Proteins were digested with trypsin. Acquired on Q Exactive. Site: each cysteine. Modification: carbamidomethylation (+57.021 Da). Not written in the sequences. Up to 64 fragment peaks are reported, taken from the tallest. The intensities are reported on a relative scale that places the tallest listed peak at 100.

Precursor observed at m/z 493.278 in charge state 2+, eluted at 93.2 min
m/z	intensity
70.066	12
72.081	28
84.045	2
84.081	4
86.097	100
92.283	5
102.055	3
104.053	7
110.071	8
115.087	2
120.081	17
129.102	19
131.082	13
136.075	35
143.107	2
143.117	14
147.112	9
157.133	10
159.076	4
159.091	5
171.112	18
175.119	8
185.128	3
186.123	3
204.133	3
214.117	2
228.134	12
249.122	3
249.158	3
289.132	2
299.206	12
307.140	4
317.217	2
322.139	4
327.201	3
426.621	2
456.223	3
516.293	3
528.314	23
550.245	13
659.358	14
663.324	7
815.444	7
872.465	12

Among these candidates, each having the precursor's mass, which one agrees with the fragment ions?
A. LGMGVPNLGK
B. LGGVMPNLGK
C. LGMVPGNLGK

Option B. The b and y ions that match come to 7 for A, 10 for B and 6 for C.

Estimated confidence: 99%
Annotation:
* 147.112 = y1
* 204.133 = y2
* 317.217 = y3
* 528.314 = y5
* 659.358 = y6
* 815.444 = y8
* 872.465 = y9
* 171.112 = b2
* 228.134 = b3
* 327.201 = b4
* 129.102 = y1-H2O
* 186.123 = y2-H2O
* 299.206 = y3-H2O
* 143.117 = a2
* 214.117 = int GGV
* 456.223 = int MPNL
* 70.066 = imm. P
* 72.081 = imm. V
* 84.081 = imm. K-NH3
* 86.097 = imm. L/I
* 104.053 = imm. M